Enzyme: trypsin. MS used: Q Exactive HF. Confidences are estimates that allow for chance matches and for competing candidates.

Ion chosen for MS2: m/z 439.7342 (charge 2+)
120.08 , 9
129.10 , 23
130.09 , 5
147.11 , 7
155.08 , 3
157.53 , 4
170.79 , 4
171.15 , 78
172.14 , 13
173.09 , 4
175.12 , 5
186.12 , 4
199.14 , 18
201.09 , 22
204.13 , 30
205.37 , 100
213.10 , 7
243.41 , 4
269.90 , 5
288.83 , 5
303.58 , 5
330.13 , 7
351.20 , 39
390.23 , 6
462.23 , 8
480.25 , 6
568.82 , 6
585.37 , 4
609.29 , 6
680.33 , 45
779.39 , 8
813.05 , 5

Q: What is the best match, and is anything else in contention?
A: VVAEEFGK
Confidence: confident, 99%

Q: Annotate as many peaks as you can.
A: 171.15 (a2), 680.33 (y6), 351.20 (y3), 204.13 (y2), 129.10 (y1-H2O), 201.09 (AE internal), 199.14 (b2), 120.08 (immonium F), 462.23 (y4-H2O), 779.39 (y7), 147.11 (y1), 330.13 (AEE internal), 609.29 (y5), 480.25 (y4), 130.09 (y1-NH3), 173.09 (AE-CO internal), 186.12 (y2-H2O)

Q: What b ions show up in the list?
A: b2.

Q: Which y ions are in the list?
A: y1, y2, y3, y4, y5, y6 and y7.